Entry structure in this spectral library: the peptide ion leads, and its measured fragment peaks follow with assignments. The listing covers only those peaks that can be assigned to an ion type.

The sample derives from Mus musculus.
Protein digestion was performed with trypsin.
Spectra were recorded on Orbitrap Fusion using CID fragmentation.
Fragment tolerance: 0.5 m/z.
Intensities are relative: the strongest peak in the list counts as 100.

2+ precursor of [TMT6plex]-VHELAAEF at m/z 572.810
[277.3,9] (y2-H2O+)
[295.2,4] (y2+)
[354.8,3] (b4++)
[390.3,20] (b5++)
[425.8,22] (b6++)
[437.4,4] (y4+)
[466.4,3] (b2+)
[490.4,100] (b7++)
[563.8,14] (precursor-H2O++)
[595.4,5] (b3+)
[708.6,10] (b4+)
[779.5,14] (b5+)
[850.6,25] (b6+)
Estimated confidence: 0.99